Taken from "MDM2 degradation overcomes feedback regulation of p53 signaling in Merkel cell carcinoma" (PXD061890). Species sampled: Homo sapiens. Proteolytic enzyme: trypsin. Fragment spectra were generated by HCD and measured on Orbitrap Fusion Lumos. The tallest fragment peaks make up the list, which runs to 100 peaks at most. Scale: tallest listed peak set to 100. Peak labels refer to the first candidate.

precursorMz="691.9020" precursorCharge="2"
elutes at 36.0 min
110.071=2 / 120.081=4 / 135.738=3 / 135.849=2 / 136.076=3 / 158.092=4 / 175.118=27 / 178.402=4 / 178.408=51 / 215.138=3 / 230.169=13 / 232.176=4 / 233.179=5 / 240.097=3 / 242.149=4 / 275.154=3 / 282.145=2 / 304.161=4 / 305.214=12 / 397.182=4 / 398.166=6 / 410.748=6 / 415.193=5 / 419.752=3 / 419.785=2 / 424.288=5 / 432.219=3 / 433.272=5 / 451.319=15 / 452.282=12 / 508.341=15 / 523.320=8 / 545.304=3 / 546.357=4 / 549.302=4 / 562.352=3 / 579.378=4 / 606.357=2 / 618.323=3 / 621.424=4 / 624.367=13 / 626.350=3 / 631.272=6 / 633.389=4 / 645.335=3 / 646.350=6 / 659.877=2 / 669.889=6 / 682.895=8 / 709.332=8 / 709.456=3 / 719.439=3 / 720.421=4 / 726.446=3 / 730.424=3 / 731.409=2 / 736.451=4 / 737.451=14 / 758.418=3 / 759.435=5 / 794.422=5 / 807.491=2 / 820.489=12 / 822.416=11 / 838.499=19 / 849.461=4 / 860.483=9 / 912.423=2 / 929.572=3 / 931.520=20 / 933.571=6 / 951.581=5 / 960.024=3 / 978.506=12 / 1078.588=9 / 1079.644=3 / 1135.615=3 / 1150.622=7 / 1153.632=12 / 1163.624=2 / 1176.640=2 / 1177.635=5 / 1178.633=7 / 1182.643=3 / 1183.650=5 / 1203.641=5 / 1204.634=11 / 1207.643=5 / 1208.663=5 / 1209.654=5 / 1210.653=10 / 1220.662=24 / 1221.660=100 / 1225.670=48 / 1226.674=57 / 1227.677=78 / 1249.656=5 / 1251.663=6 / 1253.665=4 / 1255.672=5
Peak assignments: 175.118 is y1, 304.161 is y2, 432.219 is y3, 545.304 is y4, 646.350 is y5, 759.435 is y6, 860.483 is y7, 931.520 is y8, 452.282 is b1, 523.320 is b2, 624.367 is b3, 737.451 is b4, 838.499 is b5, 951.581 is b6, 1079.644 is b7, 158.092 is y1-NH3, 415.193 is y3-NH3, 606.357 is b3-H2O, 719.439 is b4-H2O, 820.489 is b5-H2O, 933.571 is b6-H2O, 424.288 is a1, 709.456 is a4, 682.895 is parent-H2O^2+, 120.081 is imm. F, 305.214 is intact tag
Potential peptides:
1. [+304.2071]-FATLTLQER | 99%
Mods: a TMTpro tag on the N-terminus; Chemical formula: C56[13C]7H104N14[15N]2O18; Precursor mass error: +0.3 ppm; Bonds covered: 8 of 8; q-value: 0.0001; Organism: Homo sapiens